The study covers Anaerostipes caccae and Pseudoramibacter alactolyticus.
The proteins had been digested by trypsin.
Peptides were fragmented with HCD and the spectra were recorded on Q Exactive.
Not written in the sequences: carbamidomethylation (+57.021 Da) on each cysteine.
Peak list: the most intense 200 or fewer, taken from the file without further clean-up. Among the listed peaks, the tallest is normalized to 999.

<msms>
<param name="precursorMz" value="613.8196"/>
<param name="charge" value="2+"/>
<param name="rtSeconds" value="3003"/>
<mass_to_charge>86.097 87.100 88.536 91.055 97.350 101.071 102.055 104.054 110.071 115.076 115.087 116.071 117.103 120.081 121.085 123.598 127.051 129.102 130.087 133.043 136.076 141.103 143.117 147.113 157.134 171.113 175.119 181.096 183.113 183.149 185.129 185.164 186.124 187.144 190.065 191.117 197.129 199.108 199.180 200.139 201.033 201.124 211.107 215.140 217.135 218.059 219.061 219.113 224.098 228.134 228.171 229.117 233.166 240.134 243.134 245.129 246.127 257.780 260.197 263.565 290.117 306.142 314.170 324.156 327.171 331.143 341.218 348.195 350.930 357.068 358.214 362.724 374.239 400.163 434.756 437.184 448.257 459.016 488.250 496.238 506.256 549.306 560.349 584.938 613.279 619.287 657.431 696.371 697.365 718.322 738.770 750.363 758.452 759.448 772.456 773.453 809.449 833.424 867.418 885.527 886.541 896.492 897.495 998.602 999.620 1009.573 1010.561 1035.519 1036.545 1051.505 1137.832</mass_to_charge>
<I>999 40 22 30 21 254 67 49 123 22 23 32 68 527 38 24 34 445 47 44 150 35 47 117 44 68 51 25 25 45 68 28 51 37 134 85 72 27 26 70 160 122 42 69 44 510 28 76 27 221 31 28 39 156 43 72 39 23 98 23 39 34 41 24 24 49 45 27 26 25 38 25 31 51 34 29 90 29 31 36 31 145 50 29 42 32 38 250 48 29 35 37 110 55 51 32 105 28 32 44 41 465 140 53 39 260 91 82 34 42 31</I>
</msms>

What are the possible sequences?
1) GCLSLFTGMIK, probability 0.99

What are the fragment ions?
  86.10 imm. L/I
  87.10 imm. L/I M+1
  104.05 imm. M
  120.08 imm. F
  121.09 imm. F M+1
  129.10 y(1)-H2O
  130.09 y(1)-NH3
  133.04 imm. C(cam)
  147.11 y(1)
  183.11 int(LS-H2O)
  190.07 a(2)
  201.12 int(LS)
  217.14 int(MI-CO)
  218.06 b(2)
  219.06 b(2) M+1
  245.13 int(MI)
  260.20 y(2)
  290.12 int(TGM)
  331.14 b(3)
  400.16 b(4)-H2O
  437.18 int(FTGM)
  448.26 y(4)
  549.31 y(5)
  696.37 y(6)
  809.45 y(7)
  896.49 y(8)
  897.50 y(8) M+1
  1009.57 y(9)

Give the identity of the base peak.
Assignment for m/z 86.097: imm. L/I, i.e. the immonium ion of leucine or isoleucine.